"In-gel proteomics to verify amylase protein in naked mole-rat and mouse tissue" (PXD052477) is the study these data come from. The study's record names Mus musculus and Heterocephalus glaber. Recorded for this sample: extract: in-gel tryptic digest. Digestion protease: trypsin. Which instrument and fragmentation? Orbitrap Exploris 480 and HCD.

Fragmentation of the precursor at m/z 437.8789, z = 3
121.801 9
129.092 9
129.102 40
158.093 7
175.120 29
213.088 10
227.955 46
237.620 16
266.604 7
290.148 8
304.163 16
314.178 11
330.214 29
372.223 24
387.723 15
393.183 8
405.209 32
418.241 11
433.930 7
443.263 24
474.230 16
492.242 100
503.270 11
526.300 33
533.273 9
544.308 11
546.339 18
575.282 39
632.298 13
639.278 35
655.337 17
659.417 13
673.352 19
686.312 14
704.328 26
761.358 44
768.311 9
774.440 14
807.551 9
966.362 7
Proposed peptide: KGSVATEM[+15.9949]STER
Confidence: very strong
Elemental formula: C51H90N16O22S; Calculated mass: 1310.6136 Da; Error: +0.9 ppm; Bonds covered: 8 of 11; Measured neutral mass: 1310.615 Da
Assignments:
121.801 9 ?
129.092 9 ?
129.102 40 ?
158.093 7 y1-NH3
175.120 29 y1
213.088 10 ?
227.955 46 ?
237.620 16 y4-H2O(2+)
266.604 7 ?
290.148 8 ?
304.163 16 y2
314.178 11 ?
330.214 29 ?
372.223 24 b4
387.723 15 ?
393.183 8 ?
405.209 32 y3
418.241 11 ?
433.930 7 ?
443.263 24 b5
474.230 16 y4-H2O
492.242 100 y4
503.270 11 ?
526.300 33 b6-H2O
533.273 9 ?
544.308 11 b6
546.339 18 ?
575.282 39 y5-CH4SO
632.298 13 ?
639.278 35 y5
655.337 17 b7-H2O
659.417 13 ?
673.352 19 b7
686.312 14 ?
704.328 26 ?
761.358 44 ?
768.311 9 y6
774.440 14 ?
807.551 9 ?
966.362 7 ?